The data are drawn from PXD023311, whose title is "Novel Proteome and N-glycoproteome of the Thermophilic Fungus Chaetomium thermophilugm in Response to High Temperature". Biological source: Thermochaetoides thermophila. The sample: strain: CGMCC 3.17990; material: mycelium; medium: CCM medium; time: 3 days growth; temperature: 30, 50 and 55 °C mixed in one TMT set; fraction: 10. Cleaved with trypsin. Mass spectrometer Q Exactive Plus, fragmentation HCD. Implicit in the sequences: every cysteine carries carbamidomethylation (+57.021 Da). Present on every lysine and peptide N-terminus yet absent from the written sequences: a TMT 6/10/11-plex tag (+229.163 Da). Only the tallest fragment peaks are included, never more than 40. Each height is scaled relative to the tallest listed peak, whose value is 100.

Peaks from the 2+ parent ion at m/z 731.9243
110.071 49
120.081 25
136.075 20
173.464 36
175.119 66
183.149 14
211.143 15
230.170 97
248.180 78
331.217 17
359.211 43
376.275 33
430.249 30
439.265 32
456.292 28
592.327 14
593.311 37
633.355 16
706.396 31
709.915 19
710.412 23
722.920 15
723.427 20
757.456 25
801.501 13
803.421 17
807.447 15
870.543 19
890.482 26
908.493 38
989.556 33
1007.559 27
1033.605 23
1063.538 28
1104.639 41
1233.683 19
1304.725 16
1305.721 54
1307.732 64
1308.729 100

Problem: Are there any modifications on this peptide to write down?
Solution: No modifications to list.

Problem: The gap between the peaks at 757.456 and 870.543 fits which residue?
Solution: gap=113.087; residue=leucine or isoleucine (L/I); residue mass=113.084

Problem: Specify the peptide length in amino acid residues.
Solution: Number of residues: 11.

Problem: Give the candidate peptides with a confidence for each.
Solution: EAYLTTVPLAR
Certainty: 99%
Runners-up: -

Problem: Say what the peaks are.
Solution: whole tag at 230.170, y1 at 175.119, b1 at 359.211, y10 at 1104.639, b6 at 908.493, b3 at 593.311, b7-18 at 989.556, y4-17 at 439.265, b4 at 706.396, b2 at 430.249, y4 at 456.292, b7 at 1007.559, b6-18 at 890.482, y7 at 757.456, y9 at 1033.605, parent-18^2 isotope at 723.427, imm(Y) at 136.075, y8 at 870.543, a1 at 331.217, b5 at 807.447, parent-18^2 at 722.920, int PL at 211.143, int PL-28 at 183.149

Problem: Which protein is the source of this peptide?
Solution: N-acetyltransferase-like protein (CTHT_0036120, G0S7A1, Chaetomium thermophilum), residues 80 to 90.